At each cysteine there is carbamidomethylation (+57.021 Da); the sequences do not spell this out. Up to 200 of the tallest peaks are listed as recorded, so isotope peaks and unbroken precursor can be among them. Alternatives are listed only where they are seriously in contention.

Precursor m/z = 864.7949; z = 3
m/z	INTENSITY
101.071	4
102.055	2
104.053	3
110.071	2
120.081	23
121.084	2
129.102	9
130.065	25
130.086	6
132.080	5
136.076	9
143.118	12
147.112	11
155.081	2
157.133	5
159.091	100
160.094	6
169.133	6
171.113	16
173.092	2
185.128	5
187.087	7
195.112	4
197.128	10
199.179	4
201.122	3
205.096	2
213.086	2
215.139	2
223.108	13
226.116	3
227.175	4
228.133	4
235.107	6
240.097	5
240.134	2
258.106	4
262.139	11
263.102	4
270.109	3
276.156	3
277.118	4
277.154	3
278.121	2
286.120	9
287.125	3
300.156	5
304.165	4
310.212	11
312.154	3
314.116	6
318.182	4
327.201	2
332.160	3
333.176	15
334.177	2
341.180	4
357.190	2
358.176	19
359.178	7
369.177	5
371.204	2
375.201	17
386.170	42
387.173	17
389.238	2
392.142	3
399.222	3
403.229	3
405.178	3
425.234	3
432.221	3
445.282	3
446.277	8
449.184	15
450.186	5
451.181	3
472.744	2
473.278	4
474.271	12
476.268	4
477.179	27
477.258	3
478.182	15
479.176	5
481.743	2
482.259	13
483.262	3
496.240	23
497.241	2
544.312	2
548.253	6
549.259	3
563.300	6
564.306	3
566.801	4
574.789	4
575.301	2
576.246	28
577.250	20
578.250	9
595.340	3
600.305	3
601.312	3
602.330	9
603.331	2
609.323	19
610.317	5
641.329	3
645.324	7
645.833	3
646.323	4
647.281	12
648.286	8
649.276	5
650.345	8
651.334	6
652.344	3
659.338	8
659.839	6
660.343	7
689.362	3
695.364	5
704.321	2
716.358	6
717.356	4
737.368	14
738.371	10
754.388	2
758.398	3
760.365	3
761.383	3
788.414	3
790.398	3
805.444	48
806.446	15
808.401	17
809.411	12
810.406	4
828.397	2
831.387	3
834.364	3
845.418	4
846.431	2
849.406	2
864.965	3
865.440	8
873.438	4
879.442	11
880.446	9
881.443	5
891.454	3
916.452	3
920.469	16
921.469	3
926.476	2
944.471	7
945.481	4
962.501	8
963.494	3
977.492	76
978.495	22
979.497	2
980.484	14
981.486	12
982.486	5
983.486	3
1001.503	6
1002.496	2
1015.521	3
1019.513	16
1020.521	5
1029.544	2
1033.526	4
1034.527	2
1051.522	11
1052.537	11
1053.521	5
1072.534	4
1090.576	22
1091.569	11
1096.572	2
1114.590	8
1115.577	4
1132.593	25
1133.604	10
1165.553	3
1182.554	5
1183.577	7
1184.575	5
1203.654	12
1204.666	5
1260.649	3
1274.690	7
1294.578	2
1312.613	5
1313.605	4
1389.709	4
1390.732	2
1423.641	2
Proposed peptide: AVFGVQSTTAGLWALLGDPVLYADK
Conf.: secure
Precursor mass error: -0.3 ppm
Protein: Protein CLN8 (Cln8, Q9QUK3)
Organism: Mus musculus
Stretches of unproven order: A1-V2, P19-V20
Explained peaks:
imm. Q	101.071
imm. F	120.081
imm. F 13C	121.084
y1-H2O	129.102
y1-NH3	130.086
imm. Y	136.076
a2	143.118
y1	147.112
int. TA-H2O	155.081
int. AL-CO	157.133
imm. W	159.091
imm. W 13C	160.094
int. PV-CO	169.133
b2	171.113
int. TA	173.092
int. AL	185.128
int. PV	197.128
int. LL-CO	199.179
int. FG	205.096
int. DP	213.086
int. LL	227.175
int. VQ	228.133
int. YA	235.107
y2	262.139
int. GDP	270.109
int. LY	277.154
int. VFG	304.165
int. PVL	310.212
int. DPV	312.154
b3	318.182
y3	333.176
y3 13C	334.177
b4-H2O	357.190
int. GDPV	369.177
b4	375.201
int. LLGD	399.222
y7++	403.229
int. FGVQ	432.221
a5	446.277
int. PVLY	473.278
b5	474.271
y4	496.240
y4 13C	497.241
int. PVLYA	544.312
b6	602.330
b6 13C	603.331
y5	609.323
int. PVLYAD	659.338
b7	689.362
y7-NH3	788.414
y7	805.444
y7 13C	806.446
b9-H2O	873.438
b9	891.454
y8	920.469
y8 13C	921.469
b10	962.501
y9	977.492
y9 13C	978.495
y9 13C2	979.497
b11-H2O	1001.503
b11	1019.513
b11 13C	1020.521
y10	1090.576
b12-H2O	1114.590
b12-NH3	1115.577
b12	1132.593
b12 13C	1133.604
y11	1203.654
y11 13C	1204.666
y12	1274.690
b14	1389.709

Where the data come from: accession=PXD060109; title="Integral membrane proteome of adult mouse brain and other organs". Taxonomy: Mus musculus. Conditions of this sample: genotype: wild type; material: spleen; extract: integral membrane fraction (carbonate-extracted); time: adult. Digestion enzyme: trypsin.